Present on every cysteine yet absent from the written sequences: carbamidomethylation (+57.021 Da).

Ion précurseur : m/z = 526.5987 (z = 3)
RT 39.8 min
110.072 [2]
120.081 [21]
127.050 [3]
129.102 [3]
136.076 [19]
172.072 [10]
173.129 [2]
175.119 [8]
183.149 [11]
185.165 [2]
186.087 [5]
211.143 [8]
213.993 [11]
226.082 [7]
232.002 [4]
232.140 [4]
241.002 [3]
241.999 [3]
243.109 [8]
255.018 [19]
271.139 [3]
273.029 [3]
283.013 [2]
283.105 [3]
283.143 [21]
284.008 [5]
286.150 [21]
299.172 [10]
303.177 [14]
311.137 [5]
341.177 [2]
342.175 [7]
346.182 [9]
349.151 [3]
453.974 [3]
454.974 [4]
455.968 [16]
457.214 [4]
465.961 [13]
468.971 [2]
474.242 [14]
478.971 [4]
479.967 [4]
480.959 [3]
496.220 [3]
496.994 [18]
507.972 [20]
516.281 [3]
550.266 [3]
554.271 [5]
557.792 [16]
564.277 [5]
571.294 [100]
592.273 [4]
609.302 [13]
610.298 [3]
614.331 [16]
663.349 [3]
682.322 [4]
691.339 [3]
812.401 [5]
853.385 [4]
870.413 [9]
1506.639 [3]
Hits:
1. FYGQLVGNQPQNGR: 99%
Precursor mass error: -0.2 ppm; Bond coverage: 9 of 13; Taxon: Homo sapiens; Neutral mass: 1576.774 Da; Order not shown by the fragments: F1-Y2, G3-Q4, G7-Q9
Peaks accounted for: 175.119 (y1); 232.140 (y2); 346.182 (y3); 474.242 (y4); 571.294 (y5); 286.150 (y5++); 870.413 (y8); 311.137 (b2); 496.220 (b4); 609.302 (b5); 457.214 (y4-NH3); 554.271 (y5-NH3); 682.322 (y6-NH3); 853.385 (y8-NH3); 592.273 (b5-NH3); 691.339 (b6-NH3); 283.143 (a2); 172.072 (int GN); 186.087 (int GQ); 243.109 (int NQ); 271.139 (int VGN); 299.172 (int GQL); 349.151 (int YGQ); 120.081 (immonium F); 136.076 (immonium Y)

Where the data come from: In terms of species, the sample is from Homo sapiens. Proteins were cut into peptides with trypsin. Ion dissociation was performed by HCD.